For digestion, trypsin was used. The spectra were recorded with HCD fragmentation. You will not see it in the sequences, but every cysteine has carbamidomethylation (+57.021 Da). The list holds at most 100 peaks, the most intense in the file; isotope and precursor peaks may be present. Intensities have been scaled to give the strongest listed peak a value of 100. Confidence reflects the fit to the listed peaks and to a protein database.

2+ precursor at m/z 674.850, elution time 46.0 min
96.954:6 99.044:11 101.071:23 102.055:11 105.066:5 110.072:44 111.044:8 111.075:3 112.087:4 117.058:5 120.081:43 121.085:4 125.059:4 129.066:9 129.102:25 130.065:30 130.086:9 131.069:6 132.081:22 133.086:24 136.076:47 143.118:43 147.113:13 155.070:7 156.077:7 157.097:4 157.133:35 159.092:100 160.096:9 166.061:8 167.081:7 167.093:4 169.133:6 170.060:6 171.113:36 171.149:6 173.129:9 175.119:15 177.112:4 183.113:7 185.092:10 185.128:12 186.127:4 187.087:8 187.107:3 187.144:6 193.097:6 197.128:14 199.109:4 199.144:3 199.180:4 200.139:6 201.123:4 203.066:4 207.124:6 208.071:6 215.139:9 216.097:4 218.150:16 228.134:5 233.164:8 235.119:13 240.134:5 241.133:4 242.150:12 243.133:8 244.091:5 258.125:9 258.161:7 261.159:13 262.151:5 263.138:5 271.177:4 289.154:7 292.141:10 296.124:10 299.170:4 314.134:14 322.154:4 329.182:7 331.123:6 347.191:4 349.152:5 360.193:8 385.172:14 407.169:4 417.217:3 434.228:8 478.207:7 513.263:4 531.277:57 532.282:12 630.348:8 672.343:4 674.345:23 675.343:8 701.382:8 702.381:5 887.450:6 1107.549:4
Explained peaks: 147.113 -> y1, 218.150 -> y2, 347.191 -> y3, 434.228 -> y4, 531.277 -> y5, 630.348 -> y6, 701.382 -> y7, 887.450 -> y8, 1107.549 -> y10, 171.113 -> b2, 242.150 -> b3, 299.170 -> b4, 129.102 -> y1-H2O, 130.086 -> y1-NH3, 200.139 -> y2-H2O, 201.123 -> y2-NH3, 329.182 -> y3-H2O, 513.263 -> y5-H2O, 143.118 -> a2, 271.177 -> a4, 296.124 -> int(PSE-H2O), 314.134 -> int(PSE), 385.172 -> int(PSEA), 407.169 -> int(GYW), 478.207 -> int(AGYW), 102.055 -> Imm-E, 136.076 -> Imm-Y, 159.092 -> Imm-W, 160.096 -> Imm-W isotope, 532.282 -> y5 isotope, 702.381 -> y7 isotope
Likeliest peptide: GLAGYWAVPSEAK
Confidence: very high, 99%
Theoretical neutral mass: 1347.6823 Da
Bonds covered: 11 of 12
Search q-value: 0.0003
Residues whose order the peaks leave open: G1-L2